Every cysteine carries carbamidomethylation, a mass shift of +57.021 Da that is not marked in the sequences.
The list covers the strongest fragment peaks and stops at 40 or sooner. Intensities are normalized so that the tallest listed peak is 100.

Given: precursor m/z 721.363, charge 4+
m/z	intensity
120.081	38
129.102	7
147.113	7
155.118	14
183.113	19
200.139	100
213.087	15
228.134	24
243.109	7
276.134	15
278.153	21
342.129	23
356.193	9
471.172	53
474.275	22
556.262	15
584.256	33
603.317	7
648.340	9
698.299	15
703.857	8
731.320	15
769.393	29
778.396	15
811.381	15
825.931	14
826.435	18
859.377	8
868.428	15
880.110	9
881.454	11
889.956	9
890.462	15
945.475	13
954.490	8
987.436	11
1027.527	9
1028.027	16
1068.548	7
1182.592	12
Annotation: 147.113 y1, 278.153 y2, 778.396 y13^2+, 228.134 b2, 698.299 b6, 811.381 b7, 129.102 y1-H2O, 474.275 y4-H2O, 603.317 y5-H2O, 868.428 y7-H2O, 1068.548 y9-H2O, 1182.592 y10-H2O, 648.340 y11-H2O^2+, 769.393 y13-H2O^2+, 825.931 y14-H2O^2+, 889.956 y15-H2O^2+, 890.462 y15-NH3^2+, 954.490 y16-NH3^2+, 1027.527 y17-H2O^2+, 1028.027 y17-NH3^2+, 200.139 a2, 213.087 PD internal, 243.109 NQ internal, 276.134 FQ internal, 342.129 PDE internal, 356.193 QLN internal, 471.172 PDEE internal, 584.256 PDEEI internal, 731.320 PDEEIF internal, 120.081 imm F, 826.435 y14-H2O^2+ 13C
Rank 1: NLPDEEIFQQLNQLNSLHQETIMK [high]
Chemical formula: C125H200N34O42S; Monoisotopic mass: 2881.4280 Da; Protein's organism: Homo sapiens; Precursor neutral mass: 2881.423 Da; Residues the ladder does not order: N1-L2, P3-E6, F8-L11, N12-I22

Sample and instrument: Origin (species): Homo sapiens. The digestion used trypsin. Fragmented using HCD.